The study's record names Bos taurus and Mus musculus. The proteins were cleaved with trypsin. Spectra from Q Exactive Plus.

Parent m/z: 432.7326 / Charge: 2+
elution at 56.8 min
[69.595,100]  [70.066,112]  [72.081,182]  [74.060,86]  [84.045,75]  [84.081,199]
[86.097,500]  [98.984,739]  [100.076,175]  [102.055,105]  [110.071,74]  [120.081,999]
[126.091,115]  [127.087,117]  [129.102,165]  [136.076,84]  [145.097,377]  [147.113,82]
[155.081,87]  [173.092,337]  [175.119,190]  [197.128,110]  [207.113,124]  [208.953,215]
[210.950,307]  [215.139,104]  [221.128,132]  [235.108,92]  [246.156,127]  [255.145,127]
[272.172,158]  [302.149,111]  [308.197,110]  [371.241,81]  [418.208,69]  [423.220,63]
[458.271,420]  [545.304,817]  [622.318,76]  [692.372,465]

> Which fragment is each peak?
  175.12 y1
  272.17 y2
  371.24 y3
  458.27 y4
  545.30 y5
  692.37 y6
  173.09 b2
  255.15 y2-NH3
  221.13 y4-NH3++
  155.08 b2-H2O
  302.15 b3-H2O
  145.10 a2
  197.13 int. VP
  207.11 int. FS-CO
  235.11 int. FS
  70.07 immonium P
  72.08 immonium V
  74.06 immonium T
  120.08 immonium F

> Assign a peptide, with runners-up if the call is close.
ATFSSVPR
Match confidence: 0.99